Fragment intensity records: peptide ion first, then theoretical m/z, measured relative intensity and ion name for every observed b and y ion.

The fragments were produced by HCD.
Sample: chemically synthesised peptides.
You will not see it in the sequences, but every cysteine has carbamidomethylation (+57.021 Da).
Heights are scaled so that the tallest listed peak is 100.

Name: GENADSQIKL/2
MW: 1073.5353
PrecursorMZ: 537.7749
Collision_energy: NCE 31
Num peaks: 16
132.102 13 y1+
187.071 81 b2+
260.197 100 y2+
301.114 38 b3+
372.151 10 b4+
373.281 23 y3+
444.743 2 y8++
487.178 4 b5+
501.340 9 y4+
574.210 5 b6+
588.372 47 y5+
702.269 5 b7+
703.398 81 y6+
774.436 56 y7+
815.353 8 b8+
888.479 90 y8+

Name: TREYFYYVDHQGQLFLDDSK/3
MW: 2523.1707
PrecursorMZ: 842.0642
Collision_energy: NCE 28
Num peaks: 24
147.113 33 y1+
234.145 100 y2+
349.172 33 y3+
464.199 33 y4+
577.283 17 y5+
644.320 50 y11++
687.809 33 b10++
697.330 17 b5+
701.833 33 y12++
724.351 33 y6+
751.839 83 b11++
780.349 17 b12++
832.899 33 y14++
844.379 67 b13++
860.394 33 b6+
900.921 50 b14++
974.455 50 b15++
1022.515 83 y9+
1030.997 17 b16++
1088.510 33 b17++
1122.526 17 b8+
1146.024 83 b18++
1150.574 17 y10+
1237.552 67 b9+

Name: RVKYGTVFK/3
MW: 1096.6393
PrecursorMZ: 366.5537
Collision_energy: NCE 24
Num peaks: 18
147.113 50 y1+
256.177 27 b2+
274.171 35 b4++
294.181 38 y2+
302.682 17 b5++
353.206 5 b6++
357.695 23 y6++
384.272 85 b3+
393.250 20 y3+
402.740 26 b7++
476.274 23 b8++
494.297 21 y4+
547.335 7 b4+
551.319 100 y5+
604.357 7 b5+
705.404 5 b6+
714.382 25 y6+
804.473 12 b7+

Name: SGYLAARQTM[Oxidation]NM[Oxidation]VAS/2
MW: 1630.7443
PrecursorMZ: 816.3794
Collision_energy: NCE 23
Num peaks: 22
276.155 2 y3+
308.124 7 b3+
421.208 4 b4+
423.191 3 y4+
492.245 5 b5+
537.234 4 y5+
563.282 3 b6+
605.288 14 b11++
662.821 2 y12++
678.805 100 b12++
684.269 2 y6+
728.340 52 b13++
763.858 40 b14++
785.317 2 y7+
847.442 5 b8+
948.490 5 b9+
1069.476 3 y9+
1095.525 7 b10+
1140.514 3 y10+
1209.568 3 b11+
1211.551 3 y11+
1356.604 3 b12+

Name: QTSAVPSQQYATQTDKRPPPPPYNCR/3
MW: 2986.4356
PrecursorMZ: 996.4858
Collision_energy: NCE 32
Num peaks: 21
230.114 5 b2+
317.146 3 b3+
388.183 11 b4+
487.251 4 b5+
549.263 1 y9++
627.314 1 y10++
691.362 15 y11++
799.394 1 b8+
863.428 3 y14++
913.952 3 y15++
949.471 5 y16++
1031.002 7 y17++
1095.031 5 y18++
1097.520 8 y9+
1159.061 1 y19++
1202.577 4 y20++
1251.103 100 y21++
1300.637 4 y22++
1336.156 3 y23++
1379.672 4 y24++
1381.716 8 y11+

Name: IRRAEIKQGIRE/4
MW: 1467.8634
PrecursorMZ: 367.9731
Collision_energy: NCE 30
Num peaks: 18
148.060 9 y1+
213.650 5 b3++
249.169 2 b4++
270.192 2 b2+
289.856 3 b7+++
304.162 17 y2+
313.690 100 b5++
332.542 14 b8+++
351.549 2 b9+++
370.232 22 b6++
417.246 10 y3+
422.256 2 y7++
434.280 66 b7++
474.267 73 y4+
526.820 2 b9++
602.326 14 y5+
730.421 2 y6+
739.457 2 b6+

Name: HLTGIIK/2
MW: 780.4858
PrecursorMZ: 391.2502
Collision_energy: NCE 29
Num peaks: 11
147.113 72 y1+
251.150 80 b2+
260.197 33 y2+
352.198 7 b3+
373.281 1 y3+
409.219 44 b4+
430.302 5 y4+
522.303 100 b5+
531.350 35 y5+
635.388 15 b6+
644.434 32 y6+

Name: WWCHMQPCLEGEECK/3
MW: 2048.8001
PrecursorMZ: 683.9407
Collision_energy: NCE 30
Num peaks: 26
147.113 14 y1+
307.143 43 y2+
373.166 5 b2+
401.152 4 b5++
436.186 11 y3+
465.181 8 b6++
513.707 3 b7++
533.197 3 b3+
561.234 100 y9++
565.229 3 y4+
593.723 11 b8++
622.250 77 y5+
670.255 10 b4+
751.293 76 y6+
759.313 11 y12++
801.296 19 b5+
839.328 23 y13++
864.377 59 y7+
929.355 49 b6+
932.368 19 y14++
952.355 14 b14++
1024.407 23 y8+
1121.460 79 y9+
1186.438 4 b8+
1249.519 4 y10+
1380.559 3 y11+

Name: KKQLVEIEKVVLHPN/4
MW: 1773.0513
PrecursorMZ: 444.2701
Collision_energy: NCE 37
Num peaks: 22
129.102 74 b2++
133.061 9 y1+
230.114 100 y2+
257.197 7 b2+
367.172 12 y3+
385.256 5 b3+
403.748 3 y7++
468.269 1 y8++
480.257 8 y4+
498.340 6 b4+
524.811 1 y9++
548.840 1 b9++
579.325 12 y5+
589.332 3 y10++
597.408 4 b5+
598.374 3 b10++
678.393 8 y6+
726.451 3 b6+
806.488 3 y7+
839.535 2 b7+
935.531 2 y8+
968.578 3 b8+

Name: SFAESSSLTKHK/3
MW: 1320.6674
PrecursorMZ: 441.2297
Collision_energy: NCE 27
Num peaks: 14
147.113 5 y1+
235.108 22 b2+
284.172 6 y2+
306.145 3 b3+
400.735 2 y7++
444.251 19 y8++
508.772 18 y9++
513.314 5 y4+
544.291 100 y10++
617.825 6 y11++
626.398 3 y5+
713.430 4 y6+
800.462 4 y7+
887.495 11 y8+

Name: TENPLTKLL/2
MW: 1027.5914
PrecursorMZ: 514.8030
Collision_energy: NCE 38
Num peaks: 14
132.102 20 y1+
231.098 100 b2+
245.186 11 y2+
342.736 24 y6++
345.140 14 b3+
373.281 26 y3+
442.193 4 b4+
474.329 29 y4+
555.277 2 b5+
587.413 9 y5+
656.325 4 b6+
684.465 34 y6+
798.508 8 y7+
897.504 2 b8+

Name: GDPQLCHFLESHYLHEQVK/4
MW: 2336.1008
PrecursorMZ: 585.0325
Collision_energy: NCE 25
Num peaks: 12
173.056 14 b2+
570.793 5 y9++
609.626 7 y14+++
635.315 2 y10++
640.341 5 y5+
647.321 12 y15+++
690.007 5 y16+++
691.857 7 y11++
722.358 100 y17+++
753.425 2 y6+
765.391 5 y12++
970.478 5 y15++

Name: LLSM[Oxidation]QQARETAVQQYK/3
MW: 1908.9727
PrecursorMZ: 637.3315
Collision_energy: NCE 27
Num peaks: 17
147.113 2 y1+
227.175 15 b2+
310.176 3 y2+
314.207 2 b3+
438.235 2 y3+
561.799 3 y9++
566.293 3 y4+
597.317 5 y10++
661.347 5 y11++
665.362 2 y5+
717.360 2 b6+
725.376 11 y12++
736.399 3 y6+
798.894 8 y13++
837.446 1 y7+
842.410 100 y14++
898.952 15 y15++

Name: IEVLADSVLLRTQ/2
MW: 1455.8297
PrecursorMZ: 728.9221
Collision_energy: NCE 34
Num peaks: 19
147.076 3 y1+
243.134 100 b2+
248.124 6 y2+
342.202 44 b3+
404.225 19 y3+
455.286 4 b4+
517.309 17 y4+
526.324 1 b5+
630.393 25 y5+
641.350 1 b6+
728.383 2 b7+
729.462 12 y6+
816.494 34 y7+
931.521 40 y8+
1002.558 55 y9+
1115.642 34 y10+
1209.720 3 b11+
1214.710 18 y11+
1343.753 3 y12+